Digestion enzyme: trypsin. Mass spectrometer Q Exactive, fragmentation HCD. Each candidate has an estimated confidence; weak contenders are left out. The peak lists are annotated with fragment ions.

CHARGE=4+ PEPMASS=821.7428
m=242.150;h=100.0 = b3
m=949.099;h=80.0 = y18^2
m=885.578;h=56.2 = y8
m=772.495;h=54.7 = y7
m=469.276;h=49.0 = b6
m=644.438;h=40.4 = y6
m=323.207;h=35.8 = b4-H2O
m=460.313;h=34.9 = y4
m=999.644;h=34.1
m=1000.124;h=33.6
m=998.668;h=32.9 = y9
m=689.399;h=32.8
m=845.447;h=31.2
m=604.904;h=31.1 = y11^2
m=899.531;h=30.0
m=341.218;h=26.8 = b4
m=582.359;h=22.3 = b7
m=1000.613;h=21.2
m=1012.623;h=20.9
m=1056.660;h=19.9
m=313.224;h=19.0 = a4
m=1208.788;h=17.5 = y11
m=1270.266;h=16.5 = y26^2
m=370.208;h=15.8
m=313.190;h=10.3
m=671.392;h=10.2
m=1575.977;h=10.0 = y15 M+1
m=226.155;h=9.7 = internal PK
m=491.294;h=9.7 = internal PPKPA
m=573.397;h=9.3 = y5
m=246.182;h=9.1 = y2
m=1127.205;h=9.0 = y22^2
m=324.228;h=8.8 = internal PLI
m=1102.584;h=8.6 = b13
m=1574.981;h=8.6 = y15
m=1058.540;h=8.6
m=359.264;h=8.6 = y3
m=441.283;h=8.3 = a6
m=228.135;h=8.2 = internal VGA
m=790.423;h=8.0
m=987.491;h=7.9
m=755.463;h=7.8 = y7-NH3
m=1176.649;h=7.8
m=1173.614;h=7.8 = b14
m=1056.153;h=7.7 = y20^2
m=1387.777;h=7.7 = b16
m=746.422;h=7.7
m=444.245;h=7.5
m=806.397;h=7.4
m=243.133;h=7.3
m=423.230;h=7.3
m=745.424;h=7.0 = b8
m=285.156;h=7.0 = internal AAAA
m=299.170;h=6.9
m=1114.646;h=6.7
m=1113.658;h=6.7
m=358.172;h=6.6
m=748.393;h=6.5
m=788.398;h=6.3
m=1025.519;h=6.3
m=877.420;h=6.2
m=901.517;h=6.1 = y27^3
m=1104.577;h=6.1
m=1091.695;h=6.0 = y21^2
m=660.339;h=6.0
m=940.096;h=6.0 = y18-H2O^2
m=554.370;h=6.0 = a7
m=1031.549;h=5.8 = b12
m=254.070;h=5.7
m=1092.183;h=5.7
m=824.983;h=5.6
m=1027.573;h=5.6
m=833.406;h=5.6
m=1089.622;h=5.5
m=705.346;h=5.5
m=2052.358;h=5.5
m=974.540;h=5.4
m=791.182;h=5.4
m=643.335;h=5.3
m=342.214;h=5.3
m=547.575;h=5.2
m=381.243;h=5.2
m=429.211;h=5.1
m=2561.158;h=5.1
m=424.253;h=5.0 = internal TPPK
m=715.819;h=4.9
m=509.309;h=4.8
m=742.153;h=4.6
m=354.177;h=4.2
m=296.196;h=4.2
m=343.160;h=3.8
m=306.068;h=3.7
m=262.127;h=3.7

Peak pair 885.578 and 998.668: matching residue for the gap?
The interval measures 113.090 and matches leucine or isoleucine (L/I), residue mass 113.084.

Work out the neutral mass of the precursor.
Computed: 3282.942 Da. Method: (m/z − 1.00728) × 4.

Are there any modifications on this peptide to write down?
Modifications to report: none.

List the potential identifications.
GAIVGALYGSAAAALTPPKPAPTPLILQALTIVK (firm, 99%)

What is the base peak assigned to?
For m/z 242.150, the assignment is b3: the first 3 residues (GAI), charge 1+.

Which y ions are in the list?
y2, y3, y4, y5, y6, y7, y8, y9, y11, y15, y18, y20, y21, y22, y26 and y27.

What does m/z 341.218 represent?
The signal at m/z 341.218 is annotated b4: the first 4 residues (GAIV), charge 1+.